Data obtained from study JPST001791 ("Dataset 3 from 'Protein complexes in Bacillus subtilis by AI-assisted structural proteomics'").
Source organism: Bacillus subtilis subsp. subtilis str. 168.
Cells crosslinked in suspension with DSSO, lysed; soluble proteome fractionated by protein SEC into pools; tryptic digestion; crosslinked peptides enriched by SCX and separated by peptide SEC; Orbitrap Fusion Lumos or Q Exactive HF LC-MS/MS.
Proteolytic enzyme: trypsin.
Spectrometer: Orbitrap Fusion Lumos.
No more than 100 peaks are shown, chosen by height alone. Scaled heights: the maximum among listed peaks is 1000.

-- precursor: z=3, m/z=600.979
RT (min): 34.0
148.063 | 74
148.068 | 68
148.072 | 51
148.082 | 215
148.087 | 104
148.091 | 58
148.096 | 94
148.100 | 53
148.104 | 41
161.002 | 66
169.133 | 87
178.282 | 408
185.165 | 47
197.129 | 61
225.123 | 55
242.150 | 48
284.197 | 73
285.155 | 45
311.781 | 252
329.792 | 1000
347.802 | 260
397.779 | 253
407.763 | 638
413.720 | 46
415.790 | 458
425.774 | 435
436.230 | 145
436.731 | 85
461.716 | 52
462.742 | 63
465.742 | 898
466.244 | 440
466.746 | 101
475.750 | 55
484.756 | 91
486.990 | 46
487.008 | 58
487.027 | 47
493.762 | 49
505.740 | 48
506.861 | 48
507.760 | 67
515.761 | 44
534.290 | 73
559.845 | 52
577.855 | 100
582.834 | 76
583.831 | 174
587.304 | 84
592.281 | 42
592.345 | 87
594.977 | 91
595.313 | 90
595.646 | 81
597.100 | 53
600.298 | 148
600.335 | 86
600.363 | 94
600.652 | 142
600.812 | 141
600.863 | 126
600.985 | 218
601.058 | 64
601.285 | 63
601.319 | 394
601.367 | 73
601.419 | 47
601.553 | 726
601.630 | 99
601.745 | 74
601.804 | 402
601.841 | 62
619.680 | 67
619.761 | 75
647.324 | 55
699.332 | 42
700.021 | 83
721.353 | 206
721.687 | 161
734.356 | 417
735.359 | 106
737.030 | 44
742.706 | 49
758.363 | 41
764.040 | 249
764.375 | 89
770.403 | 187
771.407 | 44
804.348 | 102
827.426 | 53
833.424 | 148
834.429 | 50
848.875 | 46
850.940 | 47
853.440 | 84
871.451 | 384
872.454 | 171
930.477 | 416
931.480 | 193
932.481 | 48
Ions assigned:
* 647.324 = y5
* 734.356 = y6 +S
* 833.424 = y7 +V
* 930.477 = y8 +P
* 465.742 = y8 2+
* 285.155 = b3 +NGI
* 770.403 = b7
* 871.451 = b8 +T
* 436.230 = b8 2+
* 484.756 = b9 2+ +P
* 534.290 = b10 2+ +V
* 853.440 = b8-H2O
* 475.750 = b9-H2O 2+
* 594.977 = p-H2O 3+
* 436.731 = b8 2+ 13C
* 466.244 = y8 2+ 13C
* 466.746 = y8 2+ 13C2
* 595.313 = p-H2O 3+ 13C
* 595.646 = p-H2O 3+ 13C2
* 735.359 = y6 13C
* 771.407 = b7 13C
* 834.429 = y7 13C
* 872.454 = b8 13C
* 931.480 = y8 13C
* 932.481 = y8 13C2
Peptide: NGIKLDETPVSEEELK (99%)
PTMs: none; Formula: C77H129N19O30; Bonds covered: 6 of 15; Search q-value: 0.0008; From protein: D-alanine aminotransferase (dat, O07597); Location: 215-230; Precursor neutral mass: 1799.915 Da